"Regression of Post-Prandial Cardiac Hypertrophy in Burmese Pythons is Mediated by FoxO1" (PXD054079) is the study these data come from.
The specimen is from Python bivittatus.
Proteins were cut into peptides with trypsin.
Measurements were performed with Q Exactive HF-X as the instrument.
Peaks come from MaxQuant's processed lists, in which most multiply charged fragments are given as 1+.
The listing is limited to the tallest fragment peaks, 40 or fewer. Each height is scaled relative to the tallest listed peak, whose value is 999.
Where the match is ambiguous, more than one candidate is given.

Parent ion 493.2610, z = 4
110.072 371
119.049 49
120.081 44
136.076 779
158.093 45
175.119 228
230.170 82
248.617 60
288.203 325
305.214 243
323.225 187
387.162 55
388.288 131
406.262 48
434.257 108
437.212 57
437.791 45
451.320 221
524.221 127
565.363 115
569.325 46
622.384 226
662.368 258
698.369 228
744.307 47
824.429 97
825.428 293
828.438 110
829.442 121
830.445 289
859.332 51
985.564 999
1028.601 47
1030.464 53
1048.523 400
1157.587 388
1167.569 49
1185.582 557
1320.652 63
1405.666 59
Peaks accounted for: 451.320 [y1], 565.363 [y2], 622.384 [y3], 434.257 [b1], 662.368 [b3], 1048.523 [b6], 1185.582 [b7], 1405.666 [b9], 1167.569 [b7-H2O], 406.262 [a1], 1157.587 [a7], 387.162 [DDR internal], 524.221 [DRDH internal], 110.072 [Imm-H], 136.076 [Imm-Y], 305.214 [intact tag]
Match: [TMTpro]-ELDDRDHYGNK[TMTpro]
Chance of being right: 99%
Alternatives: none
Elemental formula: C72[13C]14H134N20[15N]4O28
Intensity explained: 52%
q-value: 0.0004
Protein match: DNA-directed RNA polymerase subunit beta (POLR2B, A0A9F2QBR1)
Protein positions: 381-391
Species: Python bivittatus
Neutral mass: 1969.015 Da
Residues the ladder does not order: L2-D3, D4-D6